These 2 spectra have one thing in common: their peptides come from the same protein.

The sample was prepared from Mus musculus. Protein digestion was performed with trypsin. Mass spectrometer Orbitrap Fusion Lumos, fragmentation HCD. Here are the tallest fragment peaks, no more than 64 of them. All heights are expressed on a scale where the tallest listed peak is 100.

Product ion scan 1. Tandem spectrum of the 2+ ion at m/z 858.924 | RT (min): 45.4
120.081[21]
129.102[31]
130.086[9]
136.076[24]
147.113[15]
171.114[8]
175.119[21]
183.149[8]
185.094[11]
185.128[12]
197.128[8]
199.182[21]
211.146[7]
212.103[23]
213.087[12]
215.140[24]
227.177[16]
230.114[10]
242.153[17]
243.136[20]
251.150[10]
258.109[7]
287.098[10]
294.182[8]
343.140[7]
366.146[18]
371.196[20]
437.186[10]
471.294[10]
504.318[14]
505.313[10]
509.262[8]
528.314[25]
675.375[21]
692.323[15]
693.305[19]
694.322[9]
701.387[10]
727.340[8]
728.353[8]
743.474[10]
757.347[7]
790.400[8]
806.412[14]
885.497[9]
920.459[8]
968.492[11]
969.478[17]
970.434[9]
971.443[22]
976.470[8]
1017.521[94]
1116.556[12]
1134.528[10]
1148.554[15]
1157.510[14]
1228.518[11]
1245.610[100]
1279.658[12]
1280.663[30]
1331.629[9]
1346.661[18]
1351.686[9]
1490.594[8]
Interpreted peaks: 147.11 = y1+, 471.29 = y5+, 528.31 = y6+, 675.38 = y7+, 806.41 = y8+, 920.46 = y9+, 1017.52 = y10+, 509.26 = y10++, 1148.55 = y11+, 1245.61 = y12+, 1346.66 = y13+, 243.14 = b2+, 371.20 = b3+, 129.10 = y1-H2O+, 130.09 = y1-NH3+, 215.14 = a2+, 183.15 = PL-CO internal, 211.15 = PL internal, 212.10 = PN internal, 230.11 = QT internal, 258.11 = EQ internal, 120.08 = imm F
Assignment: LEQTPMPNMFGGGPLK - 0.99

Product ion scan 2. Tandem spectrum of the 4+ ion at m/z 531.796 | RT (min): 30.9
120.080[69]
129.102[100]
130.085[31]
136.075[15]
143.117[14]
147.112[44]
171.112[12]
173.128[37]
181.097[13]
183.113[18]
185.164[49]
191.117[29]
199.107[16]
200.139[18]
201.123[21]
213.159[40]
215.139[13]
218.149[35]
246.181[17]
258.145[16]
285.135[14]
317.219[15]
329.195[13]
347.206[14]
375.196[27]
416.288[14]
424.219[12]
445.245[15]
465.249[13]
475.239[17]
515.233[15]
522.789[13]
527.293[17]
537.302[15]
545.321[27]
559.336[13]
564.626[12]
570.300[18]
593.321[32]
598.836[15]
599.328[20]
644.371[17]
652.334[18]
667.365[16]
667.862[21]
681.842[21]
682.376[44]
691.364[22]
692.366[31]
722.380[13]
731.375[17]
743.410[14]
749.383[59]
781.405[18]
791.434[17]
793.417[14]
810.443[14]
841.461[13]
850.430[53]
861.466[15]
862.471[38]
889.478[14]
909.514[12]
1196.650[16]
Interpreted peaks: 147.11 = y1+, 218.15 = y2+, 317.22 = y3+, 416.29 = y4+, 545.32 = y5+, 682.38 = y6+, 810.44 = y7+, 909.51 = y8+, 1196.65 = y11+, 598.84 = y11++, 667.37 = y12++, 445.25 = y12+++, 889.48 = y16++, 593.32 = y16+++, 200.14 = b2+, 347.21 = b3+, 644.37 = b6+, 791.43 = b7+, 527.29 = b14+++, 570.30 = b15+++, 129.10 = y1-H2O+, 130.09 = y1-NH3+, 201.12 = y2-NH3+, 793.42 = y7-NH3+, 183.11 = b2-NH3+, 329.20 = b3-H2O+, 599.33 = b11-H2O++, 781.41 = b14-H2O++, 143.12 = VA-CO internal, 171.11 = VA internal, 181.10 = PT-H2O internal, 185.16 = LV-CO internal, 199.11 = PT internal, 213.16 = LV internal, 285.14 = FH internal, 120.08 = imm F, 667.86 = y12++ M+1
Assignment: KAFPTVFHSSLVQHEVVAK - 0.99

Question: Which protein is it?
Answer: N-fatty-acyl-amino acid synthase/hydrolase PM20D1 (Pm20d1, Q8C165).

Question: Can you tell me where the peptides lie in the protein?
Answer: KAFPTVFHSSLVQHEVVAK (85-103), LEQTPMPNMFGGGPLK (278-293).

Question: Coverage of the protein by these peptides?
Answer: 7% coverage, from 35 of 503 residues.